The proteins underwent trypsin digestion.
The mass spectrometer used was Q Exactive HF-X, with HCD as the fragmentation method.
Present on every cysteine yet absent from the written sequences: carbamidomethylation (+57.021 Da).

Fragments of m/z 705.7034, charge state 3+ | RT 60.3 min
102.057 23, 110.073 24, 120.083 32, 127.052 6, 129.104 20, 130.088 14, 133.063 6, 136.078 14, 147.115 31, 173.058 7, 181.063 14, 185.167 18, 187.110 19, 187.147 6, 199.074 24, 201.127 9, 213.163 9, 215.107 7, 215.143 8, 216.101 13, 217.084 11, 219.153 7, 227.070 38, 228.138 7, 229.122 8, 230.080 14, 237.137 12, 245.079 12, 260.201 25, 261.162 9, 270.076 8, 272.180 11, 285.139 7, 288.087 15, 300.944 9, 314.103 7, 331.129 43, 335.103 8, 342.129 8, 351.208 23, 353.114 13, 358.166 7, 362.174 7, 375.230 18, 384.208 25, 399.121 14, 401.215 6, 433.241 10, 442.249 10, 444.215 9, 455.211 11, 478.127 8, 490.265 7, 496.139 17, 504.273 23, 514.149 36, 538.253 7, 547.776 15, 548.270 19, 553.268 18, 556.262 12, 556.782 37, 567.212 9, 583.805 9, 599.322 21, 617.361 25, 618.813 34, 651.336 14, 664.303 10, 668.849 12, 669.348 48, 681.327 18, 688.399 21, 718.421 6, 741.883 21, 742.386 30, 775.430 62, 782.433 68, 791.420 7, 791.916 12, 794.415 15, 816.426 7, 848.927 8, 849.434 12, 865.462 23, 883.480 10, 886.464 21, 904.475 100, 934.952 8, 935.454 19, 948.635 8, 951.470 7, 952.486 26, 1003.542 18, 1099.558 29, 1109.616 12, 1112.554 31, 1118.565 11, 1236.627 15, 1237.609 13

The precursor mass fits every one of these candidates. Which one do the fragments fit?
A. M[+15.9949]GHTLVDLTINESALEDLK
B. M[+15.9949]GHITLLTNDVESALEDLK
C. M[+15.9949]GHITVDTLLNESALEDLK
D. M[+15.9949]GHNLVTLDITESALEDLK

Result: B, M[+15.9949]GHITLLTNDVESALEDLK. Matched fragment ions of the b and y series: 10 for A, 18 for B, 11 for C and 9 for D.

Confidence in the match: almost certain
Fragment ions:
mz,ion
102.06,Imm-E
110.07,Imm-H
129.10,y1-H2O
130.09,y1-NH3
147.12,y1
187.11,int. DV-CO
187.15,int. IT-CO
199.07,int. ES-H2O
201.13,int. VE-CO
215.11,int. DV
215.14,int. IT
216.10,int. TN
217.08,int. ES
229.12,int. VE
230.08,int. ND
260.20,y2
331.13,int. TND
342.13,b3
358.17,int. LED
375.23,y3
433.24,b8-H2O²⁺
442.25,b8²⁺
444.22,int. LTND
455.21,b4
490.27,b9-H2O²⁺
504.27,y4
538.25,b5-H2O
547.78,b10-H2O²⁺
548.27,b10-NH3²⁺
556.26,b5
556.78,b10²⁺
617.36,y5
651.34,b6-H2O
669.35,b6
688.40,y6
775.43,y7
782.43,b7
883.48,b8
886.46,y8-H2O
904.48,y8
1003.54,y9
1112.55,b10
1118.57,y10
Apparently also in the isolation window: EDGDDVFVHFSAIQSDGFK (3+), giving b2 245.08, y3 351.21, y5 553.27, y6 681.33, y7 794.42, y9 952.49, y10 1099.56